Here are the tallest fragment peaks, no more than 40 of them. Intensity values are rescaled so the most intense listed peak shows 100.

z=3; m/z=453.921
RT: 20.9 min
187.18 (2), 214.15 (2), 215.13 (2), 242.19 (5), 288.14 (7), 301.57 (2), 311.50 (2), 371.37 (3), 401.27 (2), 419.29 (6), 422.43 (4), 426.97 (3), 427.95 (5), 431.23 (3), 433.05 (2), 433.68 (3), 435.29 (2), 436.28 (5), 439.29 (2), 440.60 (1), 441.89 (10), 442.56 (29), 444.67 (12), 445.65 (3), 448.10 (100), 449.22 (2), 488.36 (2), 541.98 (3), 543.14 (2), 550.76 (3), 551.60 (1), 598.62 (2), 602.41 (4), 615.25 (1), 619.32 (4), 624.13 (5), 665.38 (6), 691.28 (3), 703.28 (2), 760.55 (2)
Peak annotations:
mz,ion
214.15,a_2
431.23,y_8²⁺
448.10,parent-H2O³⁺
488.36,y_4
602.41,y_5
624.13,y_11²⁺
Candidate sequences: {"LKEQTGTNVEIK": "high"}
Formula: C58H102N16O21
Calculated mass: 1358.7405 Da
Matched intensity: 45%
Bonds covered: 4 of 11
Stretches of unproven order: K2-Q4, T5-T7, V9-K12

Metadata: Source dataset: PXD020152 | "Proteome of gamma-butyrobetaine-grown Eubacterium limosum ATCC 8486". Species sampled: Eubacterium limosum. Conditions of this sample: strain: ATCC 8486; genome: CP019962.1; material: cells; treatment: gamma-butyrobetaine as growth substrate; dose: 50 mM; medium: defined anaerobic low salt medium. Proteins were digested with trypsin. Recorded on Orbitrap Fusion. Fragment m/z values are accurate only to about 0.5.